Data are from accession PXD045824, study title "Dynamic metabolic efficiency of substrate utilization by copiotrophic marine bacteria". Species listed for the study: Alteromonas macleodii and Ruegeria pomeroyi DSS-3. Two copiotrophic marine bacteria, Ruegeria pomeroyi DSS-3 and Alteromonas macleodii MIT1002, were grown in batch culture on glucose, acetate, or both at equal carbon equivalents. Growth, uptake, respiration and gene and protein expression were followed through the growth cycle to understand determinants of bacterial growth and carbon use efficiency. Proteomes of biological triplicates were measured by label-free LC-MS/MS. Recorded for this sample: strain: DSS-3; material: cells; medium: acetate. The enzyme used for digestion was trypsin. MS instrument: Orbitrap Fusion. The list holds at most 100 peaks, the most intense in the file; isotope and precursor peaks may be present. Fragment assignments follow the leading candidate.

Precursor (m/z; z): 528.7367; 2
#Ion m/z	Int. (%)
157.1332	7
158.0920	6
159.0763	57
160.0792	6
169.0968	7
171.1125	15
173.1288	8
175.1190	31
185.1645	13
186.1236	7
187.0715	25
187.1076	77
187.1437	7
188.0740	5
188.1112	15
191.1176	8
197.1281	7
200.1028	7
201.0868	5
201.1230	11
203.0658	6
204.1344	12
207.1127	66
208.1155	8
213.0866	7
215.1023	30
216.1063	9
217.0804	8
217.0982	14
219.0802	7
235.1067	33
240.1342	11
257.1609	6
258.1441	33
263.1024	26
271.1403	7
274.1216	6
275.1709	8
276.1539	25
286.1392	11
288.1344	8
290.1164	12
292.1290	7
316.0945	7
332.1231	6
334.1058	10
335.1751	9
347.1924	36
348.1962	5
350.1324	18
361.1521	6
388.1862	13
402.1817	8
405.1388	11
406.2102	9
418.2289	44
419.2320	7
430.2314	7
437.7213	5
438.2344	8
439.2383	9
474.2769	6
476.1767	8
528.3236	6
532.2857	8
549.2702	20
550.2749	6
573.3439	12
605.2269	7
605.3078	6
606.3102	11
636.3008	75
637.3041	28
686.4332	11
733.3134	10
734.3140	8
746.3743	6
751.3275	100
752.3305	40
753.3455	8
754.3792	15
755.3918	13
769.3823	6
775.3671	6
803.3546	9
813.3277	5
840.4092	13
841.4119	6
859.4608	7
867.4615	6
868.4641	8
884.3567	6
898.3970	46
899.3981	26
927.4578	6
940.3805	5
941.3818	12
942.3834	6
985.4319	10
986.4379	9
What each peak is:
m/z 276.1539: y2 +EK
m/z 347.1924: y3 +A
m/z 418.2289: y4 +A
m/z 549.2702: y5 +M
m/z 636.3008: y6 +S
m/z 751.3275: y7 +D
m/z 898.3970: y8 +F
m/z 985.4319: y9 +S
m/z 159.0763: b2 +AS
m/z 258.1441: y2-18
m/z 733.3134: y7-18
m/z 288.1344: b3-18
m/z 274.1216: internal MAA
m/z 290.1164: internal SMA
m/z 316.0945: internal DSM-18
m/z 332.1231: internal SFD-18
m/z 334.1058: internal DSM
m/z 350.1324: internal SFD
m/z 361.1521: internal SMAA
m/z 160.0792: b2+i
m/z 348.1962: y3+i
m/z 419.2320: y4+i
m/z 550.2749: y5+i
m/z 637.3041: y6+i
m/z 734.3140: y7-18+i
m/z 752.3305: y7+i
m/z 899.3981: y8+i
m/z 986.4379: y9+i
Assignment: ASFDSMAAEK (99%)
Formula: C44H69N11O17S; Monoisotopic mass: 1055.4594 Da; Intensity explained: 44%; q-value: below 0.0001; Protein: DNA mismatch repair protein MutS (mutS, Q5LWH0); Order not fixed by the main ion series: E9-K10